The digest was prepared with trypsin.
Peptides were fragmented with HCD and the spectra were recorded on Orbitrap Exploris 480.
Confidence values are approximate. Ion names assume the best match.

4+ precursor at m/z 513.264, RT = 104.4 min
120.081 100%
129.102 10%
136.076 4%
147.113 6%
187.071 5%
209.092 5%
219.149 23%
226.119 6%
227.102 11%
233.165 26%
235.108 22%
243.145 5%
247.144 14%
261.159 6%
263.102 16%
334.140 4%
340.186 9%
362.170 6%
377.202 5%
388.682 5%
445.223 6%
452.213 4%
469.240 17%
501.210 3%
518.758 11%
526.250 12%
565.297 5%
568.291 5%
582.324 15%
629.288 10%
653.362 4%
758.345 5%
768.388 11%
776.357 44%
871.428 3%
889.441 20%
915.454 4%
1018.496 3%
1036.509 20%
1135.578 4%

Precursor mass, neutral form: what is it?
By the relation M = (m/z − 1.00728) × 4, M is 2049.027 Da.

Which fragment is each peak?
y1 (147.113), y3 (377.202), y5 (629.288), y6 (776.357), y6 2+ (388.682), y7 (889.441), y7 2+ (445.223), y8 (1036.509), y8 2+ (518.758), y9 (1135.578), y9 2+ (568.291), b2 (243.145), b4 (469.240), b5 (582.324), b6 (653.362), b7 (768.388), b8 (915.454), y1-H2O (129.102), y6-H2O (758.345), y7-H2O (871.428), y8-H2O (1018.496), b2-NH3 (226.119), b4-NH3 (452.213), b5-NH3 (565.297), internal-AD (187.071), internal-PE-H2O (209.092), internal-FV-CO (219.149), internal-PE (227.102), internal-FI-CO (233.165), internal-DF-CO (235.108), internal-FV (247.144), internal-FI (261.159), internal-DF (263.102), internal-ADF (334.140), internal-PEL (340.186), internal-DFV (362.170), internal-FDHT (501.210), internal-PELAD (526.250), imm(F) (120.081)

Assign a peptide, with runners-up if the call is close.
NKPELADFVFIFDHTEK (very high, 99%)

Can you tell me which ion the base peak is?
The m/z 120.081 peak is imm(F), meaning the immonium ion of phenylalanine.

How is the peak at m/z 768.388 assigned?
m/z 768.388 is identified as b7, representing the first 7 residues (NKPELAD), charge 1+.

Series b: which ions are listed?
b2, b4, b5, b6, b7 and b8.

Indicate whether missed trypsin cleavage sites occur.
No.